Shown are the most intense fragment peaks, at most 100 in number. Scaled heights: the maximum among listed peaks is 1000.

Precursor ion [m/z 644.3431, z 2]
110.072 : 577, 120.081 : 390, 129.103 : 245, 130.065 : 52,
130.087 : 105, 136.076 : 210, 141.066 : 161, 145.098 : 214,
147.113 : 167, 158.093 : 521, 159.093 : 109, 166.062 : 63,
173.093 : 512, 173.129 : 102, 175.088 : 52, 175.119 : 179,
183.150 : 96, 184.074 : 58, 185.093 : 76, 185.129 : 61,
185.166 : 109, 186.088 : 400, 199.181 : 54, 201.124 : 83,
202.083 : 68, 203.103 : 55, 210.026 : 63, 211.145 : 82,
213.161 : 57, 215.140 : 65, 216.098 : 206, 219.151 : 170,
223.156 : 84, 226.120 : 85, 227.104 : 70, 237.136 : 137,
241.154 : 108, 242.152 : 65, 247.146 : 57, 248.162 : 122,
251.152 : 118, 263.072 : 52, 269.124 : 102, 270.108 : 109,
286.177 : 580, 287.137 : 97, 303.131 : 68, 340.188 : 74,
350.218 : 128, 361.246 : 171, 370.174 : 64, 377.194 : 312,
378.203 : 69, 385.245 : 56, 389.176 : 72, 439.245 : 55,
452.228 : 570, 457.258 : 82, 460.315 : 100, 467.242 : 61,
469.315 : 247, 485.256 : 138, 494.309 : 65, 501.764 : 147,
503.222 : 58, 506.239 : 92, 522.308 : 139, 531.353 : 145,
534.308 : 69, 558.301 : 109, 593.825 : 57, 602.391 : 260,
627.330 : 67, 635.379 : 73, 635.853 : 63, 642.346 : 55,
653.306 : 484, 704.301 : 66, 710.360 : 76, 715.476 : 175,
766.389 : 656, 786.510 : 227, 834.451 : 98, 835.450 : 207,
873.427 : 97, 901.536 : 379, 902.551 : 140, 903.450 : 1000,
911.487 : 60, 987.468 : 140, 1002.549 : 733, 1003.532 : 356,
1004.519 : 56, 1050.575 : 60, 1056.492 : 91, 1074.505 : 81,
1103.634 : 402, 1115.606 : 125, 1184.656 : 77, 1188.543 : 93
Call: TAIVHLFEW[+15.9949]R (confidence 0.90)
Modified residues: oxidation on W9 | Molecular formula: C61H90N16O15 | Precursor mass error: -4.3 ppm | Share of listed intensity explained: 45% | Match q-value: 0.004 | Species: Danio rerio | Precursor neutral mass: 1286.672 Da
Peak identities: y1 at 175.119, y2 at 377.194, y3 at 506.239, y4 at 653.306, y5 at 766.389, y6 at 903.450, y6^2+ at 452.228, y7^2+ at 501.764, y8 at 1115.606, y8^2+ at 558.301, y9^2+ at 593.825, b2 at 173.093, b3 at 286.177, b4 at 385.245, b5 at 522.308, y1-NH3 at 158.093, a2 at 145.098, a5 at 494.309, AI internal at 185.129, IV-CO internal at 185.166, IV internal at 213.161, HL-CO internal at 223.156, VH internal at 237.136, HL internal at 251.152, IVH internal at 350.218, H immonium at 110.072, F immonium at 120.081, W immonium at 159.093

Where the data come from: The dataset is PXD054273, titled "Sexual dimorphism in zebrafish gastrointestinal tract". Organism of origin: Danio rerio. Experimental condition: material: gastrointestinal tract. The protease here was trypsin. Fragmentation was carried out by HCD, with Q Exactive HF as the instrument.